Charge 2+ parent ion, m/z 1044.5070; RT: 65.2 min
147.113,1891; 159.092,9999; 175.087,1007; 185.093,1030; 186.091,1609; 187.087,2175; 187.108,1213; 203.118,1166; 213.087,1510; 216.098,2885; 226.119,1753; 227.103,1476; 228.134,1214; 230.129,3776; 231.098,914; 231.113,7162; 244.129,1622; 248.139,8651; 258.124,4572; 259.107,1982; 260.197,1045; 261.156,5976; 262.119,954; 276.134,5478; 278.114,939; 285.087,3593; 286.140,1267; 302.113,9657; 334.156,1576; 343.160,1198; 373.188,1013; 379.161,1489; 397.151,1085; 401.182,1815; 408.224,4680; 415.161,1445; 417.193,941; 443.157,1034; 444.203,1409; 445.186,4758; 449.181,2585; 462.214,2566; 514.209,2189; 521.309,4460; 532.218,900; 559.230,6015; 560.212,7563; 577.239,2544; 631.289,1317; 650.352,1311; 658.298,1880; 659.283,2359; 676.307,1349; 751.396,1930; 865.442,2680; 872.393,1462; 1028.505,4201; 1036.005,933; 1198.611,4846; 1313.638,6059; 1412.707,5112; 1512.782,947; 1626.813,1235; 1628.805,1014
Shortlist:
#1 QFWDVVDGLYNTELFNK, 0.99
Molecular formula: C98H138N22O29 | Theoretical neutral mass: 2087.0000 Da | Precursor error: -0.3 ppm | Protein match: Putative outer membrane protein (VSAL_I0165, B6EPC2) | Order not fixed by the main ion series: Q1-F2, G8-L9
Marked peaks: 147.11 (y1), 261.16 (y2), 408.22 (y3), 521.31 (y4), 650.35 (y5), 751.40 (y6), 865.44 (y7), 1028.51 (y8), 1198.61 (y10), 1313.64 (y11), 1412.71 (y12), 1626.81 (y14), 276.13 (b2), 462.21 (b3), 577.24 (b4), 676.31 (b5), 244.13 (y2-NH3), 258.12 (b2-H2O), 259.11 (b2-NH3), 444.20 (b3-H2O), 445.19 (b3-NH3), 559.23 (b4-H2O), 560.21 (b4-NH3), 658.30 (b5-H2O), 659.28 (b5-NH3), 872.39 (b7-H2O), 248.14 (a2), 213.09 (int. TE-H2O), 216.10 (int. NT), 231.10 (int. TE), 262.12 (int. FN), 278.11 (int. YN), 286.14 (int. DGL), 302.11 (int. WD), 334.16 (int. FW), 379.16 (int. YNT), 401.18 (int. WDV), 449.18 (int. FWD), 159.09 (imm(W))

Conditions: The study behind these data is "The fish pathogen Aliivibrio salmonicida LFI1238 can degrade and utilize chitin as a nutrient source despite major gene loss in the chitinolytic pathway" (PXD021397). Source organism: Aliivibrio salmonicida LFI1238. Recorded for this sample: strain: LFI1238; medium: minimal medium with 1% beta-chitin as sole carbon source; time: mid-exponential phase. Enzyme used for proteolysis: trypsin. Acquired on Q Exactive with HCD.